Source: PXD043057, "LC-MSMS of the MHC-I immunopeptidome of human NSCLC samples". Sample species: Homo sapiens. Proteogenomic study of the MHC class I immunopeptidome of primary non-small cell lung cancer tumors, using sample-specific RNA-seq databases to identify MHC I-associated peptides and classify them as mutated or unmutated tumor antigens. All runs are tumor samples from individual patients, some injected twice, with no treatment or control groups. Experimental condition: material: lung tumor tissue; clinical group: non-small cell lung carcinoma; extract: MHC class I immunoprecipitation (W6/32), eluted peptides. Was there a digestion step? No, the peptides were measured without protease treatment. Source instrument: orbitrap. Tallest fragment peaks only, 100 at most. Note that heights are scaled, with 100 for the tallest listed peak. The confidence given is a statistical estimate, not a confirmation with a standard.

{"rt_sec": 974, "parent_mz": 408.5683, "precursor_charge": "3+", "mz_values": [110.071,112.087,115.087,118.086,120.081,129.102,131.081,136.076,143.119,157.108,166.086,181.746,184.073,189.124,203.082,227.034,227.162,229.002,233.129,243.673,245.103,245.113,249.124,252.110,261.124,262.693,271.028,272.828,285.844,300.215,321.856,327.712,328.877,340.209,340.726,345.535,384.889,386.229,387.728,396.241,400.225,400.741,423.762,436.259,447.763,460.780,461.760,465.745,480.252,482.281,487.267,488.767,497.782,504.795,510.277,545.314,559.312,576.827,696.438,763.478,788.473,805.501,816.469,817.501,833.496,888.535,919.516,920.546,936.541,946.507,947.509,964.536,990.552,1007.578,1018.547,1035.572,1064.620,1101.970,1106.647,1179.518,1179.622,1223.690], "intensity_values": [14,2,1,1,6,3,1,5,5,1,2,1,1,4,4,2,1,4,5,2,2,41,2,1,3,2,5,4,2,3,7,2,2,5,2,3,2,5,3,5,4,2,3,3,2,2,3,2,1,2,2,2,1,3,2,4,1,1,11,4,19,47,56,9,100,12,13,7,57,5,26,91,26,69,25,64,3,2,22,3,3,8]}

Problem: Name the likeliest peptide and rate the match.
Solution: RRLRNHMAVA
Probability: 0.98
Alternative assignments: -

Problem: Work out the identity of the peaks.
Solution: 833.496 is b6 | 964.536 is b7 | 1007.578 is a8 | 1035.572 is b8 | 936.541 is a7 | 816.469 is b6-NH3 | 805.501 is a6 | 947.509 is b7-NH3 | 1018.547 is b8-NH3 | 110.071 is imm H | 696.438 is b5 | 1223.690 is prec | 340.209 is b5-NH3(2+) | 189.124 is y2 | 112.087 is imm R-NH3 | 559.312 is b9-NH3(2+) | 157.108 is b2(2+) | 252.110 is internal NH

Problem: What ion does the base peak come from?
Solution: The ion observed at m/z 833.496 is b6. It represents the first 6 residues (RRLRNH), charge 1+.

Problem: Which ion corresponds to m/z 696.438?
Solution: m/z 696.438, ion b5, the first 5 residues (RRLRN), charge 1+.

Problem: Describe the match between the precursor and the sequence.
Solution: We calculate m/z 408.5683, so the error is +0.1 ppm.

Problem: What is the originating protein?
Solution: Cytochrome c oxidase subunit 6C (COX6C, P09669), residues 17 to 26.